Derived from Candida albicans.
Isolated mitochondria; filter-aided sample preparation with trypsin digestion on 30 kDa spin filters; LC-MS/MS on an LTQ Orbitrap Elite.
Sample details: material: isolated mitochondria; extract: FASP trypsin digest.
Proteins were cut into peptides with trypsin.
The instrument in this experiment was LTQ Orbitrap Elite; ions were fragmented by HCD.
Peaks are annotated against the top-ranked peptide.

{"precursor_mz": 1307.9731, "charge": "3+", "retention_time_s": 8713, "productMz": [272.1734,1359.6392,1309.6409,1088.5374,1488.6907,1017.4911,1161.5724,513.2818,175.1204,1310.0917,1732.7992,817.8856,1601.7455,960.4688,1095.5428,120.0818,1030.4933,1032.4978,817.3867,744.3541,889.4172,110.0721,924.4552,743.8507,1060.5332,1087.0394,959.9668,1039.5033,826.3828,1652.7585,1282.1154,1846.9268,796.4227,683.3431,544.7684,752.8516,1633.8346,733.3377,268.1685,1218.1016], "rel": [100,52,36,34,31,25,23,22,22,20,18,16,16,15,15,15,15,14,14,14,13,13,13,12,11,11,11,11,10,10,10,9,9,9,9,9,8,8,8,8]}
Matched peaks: 175.1204 is y1 | 1032.4978 is y9 | 1359.6392 is y12 | 1488.6907 is y13 | 1601.7455 is y14 | 1732.7992 is y15 | 513.2818 is b4 | 1017.4911 is b8 | 1088.5374 is b9 | 544.7684 is b9^2 | 752.8516 is b13^2 | 826.3828 is b14^2 | 924.4552 is b16^2 | 959.9668 is b17^2 | 1095.5428 is b20^2 | 1282.1154 is b23^2 | 1309.6409 is y24-18^2 | 743.8507 is b13-18^2 | 744.3541 is b13-17^2 | 817.3867 is b14-18^2 | 817.8856 is b14-17^2 | 1030.4933 is b19-17^2 | 1087.0394 is b20-17^2 | 1060.5332 is a9 | 110.0721 is immonium H | 120.0818 is immonium F | 960.4688 is b17^2 M+1
Candidates, best first:
- RLQDYGFHAPTMSFPVAGTLMIEPTESENLGELDR - 0.90
Mass error: +6.7 ppm
Bonds covered: 13 of 34
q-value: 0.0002
Observed mass: 3920.897 Da